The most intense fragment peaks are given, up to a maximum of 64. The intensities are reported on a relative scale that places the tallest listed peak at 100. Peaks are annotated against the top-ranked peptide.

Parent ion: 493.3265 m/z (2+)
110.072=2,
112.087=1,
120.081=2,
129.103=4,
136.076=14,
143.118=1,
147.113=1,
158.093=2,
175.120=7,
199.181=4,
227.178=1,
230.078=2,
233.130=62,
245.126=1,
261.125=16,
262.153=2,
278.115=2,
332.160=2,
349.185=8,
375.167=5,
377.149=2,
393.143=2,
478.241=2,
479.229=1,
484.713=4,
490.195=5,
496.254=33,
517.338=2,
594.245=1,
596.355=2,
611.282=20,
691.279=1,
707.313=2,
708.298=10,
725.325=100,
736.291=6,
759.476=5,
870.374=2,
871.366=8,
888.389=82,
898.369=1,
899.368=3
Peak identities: 147.11 y1 | 517.34 y5 | 759.48 y7 | 227.18 b2 | 129.10 y1-H2O | 199.18 a2
Putative peptide: LINKGILSK 0.90
Mods: none | Bond coverage: 3 of 8 | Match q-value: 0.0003 | From protein: Helix_turn_helix multiple antibiotic resistance protein (DEACI_2017, A0A8S0WZX8) | Residues: 77-85 | Organism: Acididesulfobacillus acetoxydans | Precursor neutral mass: 984.638 Da
Looks chimeric with: PYNDFSSR [z=2] - 175.12 y1 | 261.13 b2 | 262.15 y2 | 349.19 y3 | 375.17 b3 | 490.20 b4 | 496.25 y4 | 611.28 y5 | 725.33 y6 | 888.39 y7

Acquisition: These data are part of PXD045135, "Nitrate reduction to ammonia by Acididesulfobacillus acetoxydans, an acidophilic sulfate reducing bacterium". The sample under study is from Acididesulfobacillus acetoxydans. Sample details: strain: DSM 29876; material: cells; medium: anoxic basal medium with glycerol and yeast extract; time: mid-exponential phase; treatment: sulfate as electron acceptor (20 mM sulfate). Digested with trypsin. Instrument: Orbitrap Exploris 480, HCD.